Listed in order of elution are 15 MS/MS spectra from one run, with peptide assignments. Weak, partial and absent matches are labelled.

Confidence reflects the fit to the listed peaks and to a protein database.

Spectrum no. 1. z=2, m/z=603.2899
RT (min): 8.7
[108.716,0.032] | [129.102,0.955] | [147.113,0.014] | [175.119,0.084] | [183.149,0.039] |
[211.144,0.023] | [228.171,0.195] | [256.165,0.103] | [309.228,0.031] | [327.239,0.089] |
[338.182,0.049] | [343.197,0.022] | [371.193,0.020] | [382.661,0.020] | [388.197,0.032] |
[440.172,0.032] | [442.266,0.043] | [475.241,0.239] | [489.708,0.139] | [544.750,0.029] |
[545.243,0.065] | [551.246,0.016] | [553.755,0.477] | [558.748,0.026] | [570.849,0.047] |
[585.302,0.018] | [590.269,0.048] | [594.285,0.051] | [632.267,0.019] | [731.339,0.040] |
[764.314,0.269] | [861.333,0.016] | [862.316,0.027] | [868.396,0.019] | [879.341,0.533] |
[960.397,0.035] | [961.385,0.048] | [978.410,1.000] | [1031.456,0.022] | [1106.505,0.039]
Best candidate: VKVDC[+71.0371]DHYR (probable, 90%)
Molecular formula: C51H80N16O16S | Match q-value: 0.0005
Ion assignments: 175.119 (y1); 211.144 (b2-17); 228.171 (b2); 309.228 (b3-18); 327.239 (b3); 338.182 (y2); 343.197 (int KVD); 382.661 (y5^2); 440.172 (y6^2); 442.266 (b4); 475.241 (y3); 489.708 (y7^2); 544.750 (y8-18^2); 545.243 (y8-17^2); 553.755 (y8^2); 590.269 (y4); 594.285 (parent-18^2); 731.339 (b6); 764.314 (y5); 861.333 (y6-18); 862.316 (y6-17); 868.396 (b7); 879.341 (y6); 960.397 (y7-18); 961.385 (y7-17); 978.410 (y7); 1031.456 (b8); 1106.505 (y8)

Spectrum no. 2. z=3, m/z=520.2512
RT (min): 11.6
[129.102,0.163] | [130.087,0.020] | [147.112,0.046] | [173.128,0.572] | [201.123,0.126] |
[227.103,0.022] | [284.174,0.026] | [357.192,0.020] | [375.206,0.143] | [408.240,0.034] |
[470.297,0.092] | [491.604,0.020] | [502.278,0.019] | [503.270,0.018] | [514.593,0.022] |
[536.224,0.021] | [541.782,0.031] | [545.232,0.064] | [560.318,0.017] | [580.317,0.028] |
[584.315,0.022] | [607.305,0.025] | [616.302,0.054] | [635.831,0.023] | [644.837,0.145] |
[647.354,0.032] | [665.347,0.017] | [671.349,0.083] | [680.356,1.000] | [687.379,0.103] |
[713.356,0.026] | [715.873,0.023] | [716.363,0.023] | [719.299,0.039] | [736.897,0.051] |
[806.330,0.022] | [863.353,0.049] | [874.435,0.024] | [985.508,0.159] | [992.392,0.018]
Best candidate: KLEVPEGSC[+71.0371]CSAHK (unlikely, 35%); else other (likely, 65%)
Ion assignments: 129.102 (y1-18); 130.087 (y1-17); 147.112 (y1); 284.174 (y2); 470.297 (b4); 536.224 (y10-18^2); 545.232 (y10^2); 719.299 (y6); 806.330 (y7); 863.353 (y8); 992.392 (y9)

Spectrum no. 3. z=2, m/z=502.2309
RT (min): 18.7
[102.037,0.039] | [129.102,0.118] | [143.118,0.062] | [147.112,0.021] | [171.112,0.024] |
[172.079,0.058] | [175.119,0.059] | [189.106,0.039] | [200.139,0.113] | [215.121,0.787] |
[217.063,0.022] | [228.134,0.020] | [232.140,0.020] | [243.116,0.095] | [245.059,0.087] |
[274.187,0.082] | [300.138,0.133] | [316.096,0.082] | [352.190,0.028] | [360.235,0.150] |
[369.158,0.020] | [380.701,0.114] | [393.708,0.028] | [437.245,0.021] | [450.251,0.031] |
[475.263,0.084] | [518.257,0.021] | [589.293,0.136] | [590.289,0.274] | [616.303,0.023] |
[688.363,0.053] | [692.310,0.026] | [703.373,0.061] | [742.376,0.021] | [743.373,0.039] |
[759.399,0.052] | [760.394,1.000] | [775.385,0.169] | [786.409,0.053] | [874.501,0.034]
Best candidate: [+26.0157]-CDAVAEDVR (probable, 85%); else other (unlikely, 15%)
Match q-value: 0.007
Ion assignments: 102.037 (a1); 175.119 (y1); 217.063 (a2); 245.059 (b2); 274.187 (y2); 316.096 (b3); 518.257 (y4); 589.293 (y5); 688.363 (y6); 742.376 (y7-17); 759.399 (y7)

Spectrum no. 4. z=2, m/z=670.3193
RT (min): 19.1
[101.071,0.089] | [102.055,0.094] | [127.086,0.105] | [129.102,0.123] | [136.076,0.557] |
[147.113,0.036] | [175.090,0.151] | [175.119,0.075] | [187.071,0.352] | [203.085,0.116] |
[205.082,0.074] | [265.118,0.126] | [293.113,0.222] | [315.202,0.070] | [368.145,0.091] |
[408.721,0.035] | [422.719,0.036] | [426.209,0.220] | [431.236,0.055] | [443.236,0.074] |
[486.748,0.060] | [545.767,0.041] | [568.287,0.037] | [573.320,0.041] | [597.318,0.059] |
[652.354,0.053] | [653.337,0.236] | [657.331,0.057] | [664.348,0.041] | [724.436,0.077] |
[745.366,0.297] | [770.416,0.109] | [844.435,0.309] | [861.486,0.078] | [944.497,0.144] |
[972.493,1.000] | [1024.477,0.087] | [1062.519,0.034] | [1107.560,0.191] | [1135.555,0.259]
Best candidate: AMITRGDVQYEG (confident, 99%)
Molecular formula: C56H90N16O20S | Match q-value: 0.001
Ion assignments: 101.071 (Imm-Q); 102.055 (Imm-E); 136.076 (Imm-Y); 175.090 (a2); 187.071 (y2-18); 203.085 (b2); 205.082 (y2); 265.118 (int YE-28); 293.113 (int YE); 368.145 (y3); 422.719 (b8^2); 486.748 (b9^2); 568.287 (b10^2); 573.320 (b5); 745.366 (b7); 844.435 (b8); 944.497 (a9); 972.493 (b9); 1024.477 (y9); 1107.560 (a10); 1135.555 (b10)

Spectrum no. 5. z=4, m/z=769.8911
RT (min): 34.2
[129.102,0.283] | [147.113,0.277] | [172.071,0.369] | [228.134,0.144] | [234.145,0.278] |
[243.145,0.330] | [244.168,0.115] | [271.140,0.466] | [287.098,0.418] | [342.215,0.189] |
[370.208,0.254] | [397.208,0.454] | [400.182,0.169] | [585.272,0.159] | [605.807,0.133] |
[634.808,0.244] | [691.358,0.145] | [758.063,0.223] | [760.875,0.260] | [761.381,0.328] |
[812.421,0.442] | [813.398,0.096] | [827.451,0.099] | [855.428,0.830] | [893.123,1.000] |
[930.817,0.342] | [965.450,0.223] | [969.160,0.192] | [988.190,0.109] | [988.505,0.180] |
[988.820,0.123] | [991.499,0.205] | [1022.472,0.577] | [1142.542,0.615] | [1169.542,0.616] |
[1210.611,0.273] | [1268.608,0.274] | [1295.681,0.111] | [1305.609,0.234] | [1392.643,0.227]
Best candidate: NGDIIEYSIPDRTLNVC[+71.0371]LSEEEIARR (unlikely, 25%); else other (likely, 75%)
Ion assignments: 172.071 (b2); 287.098 (b3); 400.182 (b4); 691.358 (y17^3); 758.063 (y19^3); 812.421 (y20^3); 855.428 (y21^3); 893.123 (y22^3); 930.817 (y23^3); 969.160 (y24^3)

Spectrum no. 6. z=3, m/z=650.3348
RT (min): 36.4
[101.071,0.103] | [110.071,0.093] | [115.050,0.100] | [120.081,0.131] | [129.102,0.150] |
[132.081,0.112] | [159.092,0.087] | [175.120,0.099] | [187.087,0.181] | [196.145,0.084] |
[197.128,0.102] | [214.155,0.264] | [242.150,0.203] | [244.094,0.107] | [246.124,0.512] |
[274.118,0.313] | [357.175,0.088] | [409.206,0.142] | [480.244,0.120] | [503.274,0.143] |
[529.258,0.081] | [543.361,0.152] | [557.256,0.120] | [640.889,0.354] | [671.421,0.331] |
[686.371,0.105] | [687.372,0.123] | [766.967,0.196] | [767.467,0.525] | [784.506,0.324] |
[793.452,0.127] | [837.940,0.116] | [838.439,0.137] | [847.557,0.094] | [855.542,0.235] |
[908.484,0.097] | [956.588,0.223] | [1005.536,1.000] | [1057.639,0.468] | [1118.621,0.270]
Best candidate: SWAEENILPDTFRLEK isolated at M+1 (probable, 90%)
Molecular formula: C88H134N22O28 | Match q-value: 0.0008
Ion assignments: 120.081 (Imm-F); 129.102 (y1-18); 159.092 (Imm-W); 246.124 (a2); 274.118 (b2); 357.175 (int ENI); 503.274 (y8^2); 793.452 (y6); 837.940 (y14^2); 838.439 (y14^2 13C); 908.484 (y7); 1005.536 (y8); 1118.621 (y9)

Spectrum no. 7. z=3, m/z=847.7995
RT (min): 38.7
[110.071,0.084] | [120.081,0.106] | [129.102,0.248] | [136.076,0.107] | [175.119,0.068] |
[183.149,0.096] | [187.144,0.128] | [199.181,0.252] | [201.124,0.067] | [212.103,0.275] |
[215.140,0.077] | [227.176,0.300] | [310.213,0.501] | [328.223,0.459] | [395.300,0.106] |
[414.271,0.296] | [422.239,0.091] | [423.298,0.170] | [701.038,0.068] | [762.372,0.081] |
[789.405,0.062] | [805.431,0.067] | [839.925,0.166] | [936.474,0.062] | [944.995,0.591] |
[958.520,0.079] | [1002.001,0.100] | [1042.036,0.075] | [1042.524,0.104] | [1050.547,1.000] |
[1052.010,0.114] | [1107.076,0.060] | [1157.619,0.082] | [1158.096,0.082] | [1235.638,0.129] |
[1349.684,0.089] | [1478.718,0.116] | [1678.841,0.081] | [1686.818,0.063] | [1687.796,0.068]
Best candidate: LLTIPNPITVENPEFRYEPGLK isolated at M+1 (confident, 98%)
Molecular formula: C118H186N28O34 | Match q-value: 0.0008
Ion assignments: 120.081 (Imm-F); 129.102 (y1-18); 136.076 (Imm-Y); 187.144 (int LT-28); 199.181 (a2); 201.124 (int TV); 212.103 (int PN); 215.140 (int LT); 227.176 (b2); 310.213 (b3-18); 328.223 (b3); 414.271 (y4); 422.239 (int IPNP); 423.298 (b4-18); 789.405 (y13^2); 839.925 (y14^2); 936.474 (y16-17^2); 944.995 (y16^2); 1042.036 (y18-17^2); 1050.547 (y18^2); 1107.076 (y19^2); 1157.619 (y20^2); 1235.638 (y10); 1349.684 (y11); 1478.718 (y12); 1678.841 (y14)

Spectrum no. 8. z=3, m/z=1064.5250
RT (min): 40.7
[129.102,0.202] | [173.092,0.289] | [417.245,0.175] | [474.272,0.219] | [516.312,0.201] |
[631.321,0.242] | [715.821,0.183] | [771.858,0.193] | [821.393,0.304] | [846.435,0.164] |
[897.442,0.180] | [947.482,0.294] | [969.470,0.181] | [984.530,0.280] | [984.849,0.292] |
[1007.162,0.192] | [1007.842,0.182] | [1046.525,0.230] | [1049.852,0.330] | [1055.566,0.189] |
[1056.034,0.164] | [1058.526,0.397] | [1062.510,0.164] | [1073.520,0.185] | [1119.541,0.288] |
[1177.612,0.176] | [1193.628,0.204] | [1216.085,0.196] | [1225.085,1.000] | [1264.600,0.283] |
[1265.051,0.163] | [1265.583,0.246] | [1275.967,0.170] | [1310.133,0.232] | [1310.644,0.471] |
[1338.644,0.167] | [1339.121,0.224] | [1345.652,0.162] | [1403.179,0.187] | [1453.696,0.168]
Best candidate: TALTDAGLPDIGEHLVGQTAFVTGASDVAGAAK with a calcium ion in place of two protons (+37.947 Da); the site is not settled (possible, 40%); else other (possible, 60%)
Ion assignments: 129.102 (y1-18); 173.092 (b2); 417.245 (y5); 516.312 (y6); 771.858 (b15^2); 821.393 (b16^2); 846.435 (y10); 947.482 (y11); 969.470 (y30^3); 1007.162 (y31^3); 1058.526 (parent-18^3); 1062.510 (y22^2); 1073.520 (b21^2); 1193.628 (y13); 1216.085 (y25-18^2); 1225.085 (y25^2); 1310.133 (y27^2); 1310.644 (y27^2 13C); 1338.644 (b27^2); 1345.652 (y28^2); 1403.179 (y29^2); 1453.696 (y30^2)

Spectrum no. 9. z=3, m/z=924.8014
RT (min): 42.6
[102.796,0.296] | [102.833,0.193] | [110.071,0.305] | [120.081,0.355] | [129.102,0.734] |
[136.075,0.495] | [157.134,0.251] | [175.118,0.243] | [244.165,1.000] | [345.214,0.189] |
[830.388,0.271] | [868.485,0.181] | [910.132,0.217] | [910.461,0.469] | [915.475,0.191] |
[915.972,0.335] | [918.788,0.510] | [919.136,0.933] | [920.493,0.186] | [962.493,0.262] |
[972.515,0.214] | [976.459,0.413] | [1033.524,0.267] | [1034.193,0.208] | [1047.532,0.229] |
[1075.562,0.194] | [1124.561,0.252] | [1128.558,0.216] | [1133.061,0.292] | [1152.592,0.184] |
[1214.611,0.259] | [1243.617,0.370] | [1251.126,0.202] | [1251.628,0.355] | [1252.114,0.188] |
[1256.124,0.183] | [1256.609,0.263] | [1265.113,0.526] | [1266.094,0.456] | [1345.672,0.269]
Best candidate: MRDVAQEIQGLSVSQATDILSYTPK plus a sodium ion in place of a proton (+21.982 Da), site not determined (possible, 40%); else other (possible, 60%)
Ion assignments: 129.102 (y1-18); 136.075 (Imm-Y); 244.165 (y2); 345.214 (y3); 830.388 (b7); 915.475 (y17^2); 915.972 (y17^2 13C); 918.788 (parent-18^3); 919.136 (parent-17^3); 976.459 (b18^2); 1124.561 (b21-17^2); 1128.558 (b10); 1133.061 (b21^2); 1214.611 (b22^2); 1256.124 (b23-18^2); 1256.609 (b23-17^2); 1265.113 (b23^2); 1345.672 (y12)

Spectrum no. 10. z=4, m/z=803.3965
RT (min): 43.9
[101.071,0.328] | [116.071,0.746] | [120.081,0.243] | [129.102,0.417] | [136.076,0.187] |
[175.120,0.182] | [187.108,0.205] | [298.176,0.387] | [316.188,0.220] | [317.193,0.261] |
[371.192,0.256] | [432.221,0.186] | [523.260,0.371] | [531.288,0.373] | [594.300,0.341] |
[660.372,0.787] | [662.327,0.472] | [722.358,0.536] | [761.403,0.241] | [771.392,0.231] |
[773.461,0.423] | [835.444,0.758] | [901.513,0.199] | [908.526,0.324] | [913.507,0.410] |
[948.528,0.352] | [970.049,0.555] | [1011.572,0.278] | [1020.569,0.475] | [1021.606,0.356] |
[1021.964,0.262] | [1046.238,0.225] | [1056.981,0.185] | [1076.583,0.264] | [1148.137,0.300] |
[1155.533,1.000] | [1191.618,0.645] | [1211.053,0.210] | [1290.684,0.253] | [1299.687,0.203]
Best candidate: GKDVFLIQPTCPPT[-18.0106]NHNIM[+15.9949]ELCVMVDAAR (unlikely, 15%); else GKDVFLIQPT[-18.0106]CPPTNHNIM[+15.9949]ELCVMVDAAR (unlikely, 15%); else GKDVFLIQPTCPPTNHNIM[+15.9949]E[-18.0106]LCVMVDAAR (unlikely, 5%); else other (likely, 65%)
Localization is not certain.
Ion assignments for the first candidate: 101.071 (Imm-Q); 120.081 (Imm-F); 175.120 (y1); 317.193 (y3); 432.221 (y4); 531.288 (y5); 660.372 (b6); 662.327 (y6); 761.403 (y7); 773.461 (b7); 901.513 (b8); 1155.533 (y21^2); 1211.053 (y22-17^2); 1299.687 (b12)

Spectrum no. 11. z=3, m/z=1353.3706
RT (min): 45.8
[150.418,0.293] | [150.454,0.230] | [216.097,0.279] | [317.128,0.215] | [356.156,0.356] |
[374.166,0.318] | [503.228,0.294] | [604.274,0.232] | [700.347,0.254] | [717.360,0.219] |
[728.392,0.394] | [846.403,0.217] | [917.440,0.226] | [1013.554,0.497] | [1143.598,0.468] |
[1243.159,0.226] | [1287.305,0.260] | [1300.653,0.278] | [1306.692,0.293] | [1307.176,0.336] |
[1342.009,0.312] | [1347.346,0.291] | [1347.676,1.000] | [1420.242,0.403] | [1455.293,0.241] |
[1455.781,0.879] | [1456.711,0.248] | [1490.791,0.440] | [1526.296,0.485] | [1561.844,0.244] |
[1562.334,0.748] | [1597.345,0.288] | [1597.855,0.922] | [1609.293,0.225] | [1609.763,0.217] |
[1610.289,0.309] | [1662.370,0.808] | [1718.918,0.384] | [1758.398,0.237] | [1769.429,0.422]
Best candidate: SANTFTLEAAAAANIQVVGSDKGSQ[+0.9840]AVHDLIVAYQANRR (unlikely, 25%); else SANTFTLEAAAAANIQ[+0.9840]VVGSDKGSQAVHDLIVAYQANRR (unlikely, 20%); else SANTFTLEAAAAANIQVVGSDKGSQAVHDLIVAYQ[+0.9840]ANRR (unlikely, 5%); else SANTFTLEAAAAANIQVVGSDKGSQAVHDLIVAYQAN[+0.9840]RR (unlikely, 5%); else other (possible, 45%)
Localization is not certain.
Ion assignments for the first candidate: 216.097 (int NT); 356.156 (b4-18); 374.166 (b4); 503.228 (b5-18); 604.274 (b6-18); 717.360 (b7-18); 728.392 (y12^2); 846.403 (b8-18); 917.440 (b9-18); 1143.598 (y21^2); 1306.692 (y24^2); 1347.346 (parent-18^3); 1347.676 (parent-17^3); 1420.242 (y26^2); 1455.781 (y12); 1562.334 (y30^2); 1597.855 (y31^2); 1662.370 (y32^2); 1718.918 (y33^2); 1769.429 (y34^2)

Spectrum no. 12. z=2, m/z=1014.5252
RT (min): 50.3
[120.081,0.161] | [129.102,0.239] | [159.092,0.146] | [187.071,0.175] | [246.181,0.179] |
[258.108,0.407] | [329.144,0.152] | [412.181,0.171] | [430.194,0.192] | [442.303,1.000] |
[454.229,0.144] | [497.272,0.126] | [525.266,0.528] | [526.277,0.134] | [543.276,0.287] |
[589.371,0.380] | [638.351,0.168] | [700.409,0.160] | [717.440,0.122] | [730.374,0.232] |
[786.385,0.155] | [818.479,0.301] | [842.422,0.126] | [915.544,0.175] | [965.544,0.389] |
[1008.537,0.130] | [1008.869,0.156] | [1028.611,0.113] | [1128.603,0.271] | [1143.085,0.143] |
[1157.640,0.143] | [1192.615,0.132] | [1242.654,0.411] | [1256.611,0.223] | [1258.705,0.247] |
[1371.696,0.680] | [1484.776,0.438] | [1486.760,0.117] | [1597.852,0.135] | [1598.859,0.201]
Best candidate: GEAATLIENYFTQFPVVK isolated at M+1 (confident, 99%)
Molecular formula: C95H143N21O28 | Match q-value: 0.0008
Ion assignments: 120.081 (Imm-F); 129.102 (y1-18); 187.071 (b2); 246.181 (y2); 258.108 (b3); 329.144 (b4); 412.181 (b5-18); 430.194 (b5); 442.303 (y4); 525.266 (b6-18); 543.276 (b6); 589.371 (y5); 638.351 (b7-18); 700.409 (y6-17); 818.479 (y7); 965.544 (y8); 1128.603 (y9); 1242.654 (y10); 1371.696 (y11); 1484.776 (y12); 1597.852 (y13); 1598.859 (y13 13C)

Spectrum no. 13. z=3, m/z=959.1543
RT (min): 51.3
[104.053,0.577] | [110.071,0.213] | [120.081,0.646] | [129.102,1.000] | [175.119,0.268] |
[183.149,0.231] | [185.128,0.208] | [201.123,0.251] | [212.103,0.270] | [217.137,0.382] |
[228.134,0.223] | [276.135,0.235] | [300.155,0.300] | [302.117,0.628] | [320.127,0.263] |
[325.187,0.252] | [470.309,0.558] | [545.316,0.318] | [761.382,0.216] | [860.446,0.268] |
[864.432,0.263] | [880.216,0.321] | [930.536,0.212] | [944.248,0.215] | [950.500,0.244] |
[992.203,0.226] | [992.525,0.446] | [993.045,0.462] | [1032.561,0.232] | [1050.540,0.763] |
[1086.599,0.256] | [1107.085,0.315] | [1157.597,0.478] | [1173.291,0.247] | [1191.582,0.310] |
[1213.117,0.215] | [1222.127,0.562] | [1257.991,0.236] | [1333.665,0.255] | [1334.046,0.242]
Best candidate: STMIETLDGSIIAFQN[+0.9840]SQLFNKNFR (unlikely, 20%); else STMIETLDGSIIAFQNSQLFN[+0.9840]KNFR (unlikely, 15%); else STMIETLDGSIIAFQNSQLFNKN[+0.9840]FR (unlikely, 10%); else STMIETLDGSIIAFQ[+0.9840]NSQLFNKNFR (unlikely, 5%); else other (possible, 50%)
Ion assignments for the first candidate: 104.053 (Imm-M); 120.081 (Imm-F); 175.119 (y1); 302.117 (b3-18); 320.127 (b3); 864.432 (y14^2); 1050.540 (y18^2); 1107.085 (y19^2); 1157.597 (y20^2); 1213.117 (y21-18^2); 1222.127 (y21^2)

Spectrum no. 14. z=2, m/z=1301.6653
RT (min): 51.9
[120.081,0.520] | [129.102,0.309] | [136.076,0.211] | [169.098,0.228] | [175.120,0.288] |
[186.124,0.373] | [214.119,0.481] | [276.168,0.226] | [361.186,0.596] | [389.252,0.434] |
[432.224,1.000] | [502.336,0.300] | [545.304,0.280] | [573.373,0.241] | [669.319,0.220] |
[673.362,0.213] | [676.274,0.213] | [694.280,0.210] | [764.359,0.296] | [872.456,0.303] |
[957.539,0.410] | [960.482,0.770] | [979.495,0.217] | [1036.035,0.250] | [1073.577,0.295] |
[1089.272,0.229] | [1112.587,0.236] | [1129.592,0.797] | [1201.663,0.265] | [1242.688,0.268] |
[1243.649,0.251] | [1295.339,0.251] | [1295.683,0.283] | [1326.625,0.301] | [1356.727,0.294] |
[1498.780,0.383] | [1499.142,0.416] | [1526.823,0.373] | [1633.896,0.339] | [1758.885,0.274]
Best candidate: NVFAIGAGLCEGLNLGDNAQAALLTR isolated at M+1 (probable, 90%)
Molecular formula: C112H185N33O36S | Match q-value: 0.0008
Ion assignments: 120.081 (Imm-F); 175.120 (y1); 186.124 (a2); 214.119 (b2); 276.168 (y2); 361.186 (b3); 389.252 (y3); 432.224 (b4); 502.336 (y4); 545.304 (b5); 573.373 (y5); 673.362 (b7); 957.539 (y9); 1112.587 (y11-17); 1129.592 (y11); 1242.688 (y12); 1356.727 (y13); 1526.823 (y15); 1758.885 (y17)

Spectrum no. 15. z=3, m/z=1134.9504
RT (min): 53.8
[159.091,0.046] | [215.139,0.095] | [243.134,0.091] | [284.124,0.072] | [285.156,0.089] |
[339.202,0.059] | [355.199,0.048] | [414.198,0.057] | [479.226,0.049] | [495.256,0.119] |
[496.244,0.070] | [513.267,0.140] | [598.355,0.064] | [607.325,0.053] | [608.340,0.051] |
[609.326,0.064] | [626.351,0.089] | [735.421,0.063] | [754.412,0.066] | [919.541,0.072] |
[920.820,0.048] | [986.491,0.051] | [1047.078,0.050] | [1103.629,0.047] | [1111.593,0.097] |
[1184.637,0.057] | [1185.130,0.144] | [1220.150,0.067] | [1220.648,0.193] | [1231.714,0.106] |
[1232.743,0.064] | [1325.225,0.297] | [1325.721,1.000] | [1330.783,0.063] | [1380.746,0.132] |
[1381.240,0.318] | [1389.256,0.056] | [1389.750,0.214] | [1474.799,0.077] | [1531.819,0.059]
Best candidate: EIVNGIQPIAFENAGWAYVVGAAIAIKKGC[+71.0371]TK (possible, 40%); else other (possible, 60%)
Ion assignments: 159.091 (Imm-W); 215.139 (a2); 243.134 (b2); 285.156 (int NGI); 339.202 (int IQP); 479.226 (y4); 495.256 (b5-18); 496.244 (b5-17); 513.267 (b5); 598.355 (a6); 607.325 (y5); 608.340 (b6-18); 609.326 (b6-17); 626.351 (b6); 735.421 (y6); 754.412 (b7); 919.541 (y8); 1184.637 (y22^2); 1185.130 (y22^2 13C); 1220.150 (y23^2); 1231.714 (y12); 1325.225 (y25^2); 1330.783 (y13); 1380.746 (y26-17^2); 1381.240 (y26-17^2 13C); 1389.256 (y26^2); 1389.750 (b27-18^2)

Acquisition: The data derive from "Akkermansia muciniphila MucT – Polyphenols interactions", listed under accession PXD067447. The sample was prepared from Akkermansia muciniphila ATCC BAA-835. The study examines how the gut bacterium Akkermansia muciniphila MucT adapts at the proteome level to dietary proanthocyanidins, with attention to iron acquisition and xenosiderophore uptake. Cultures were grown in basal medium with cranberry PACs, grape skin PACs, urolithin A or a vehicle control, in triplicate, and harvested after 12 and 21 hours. The sample: strain: MucT (ATCC BAA-835); material: cells; medium: basal medium; treatment: vehicle control; time: 12 h. Proteins were digested with trypsin. Acquired on Orbitrap Exploris 480 with HCD.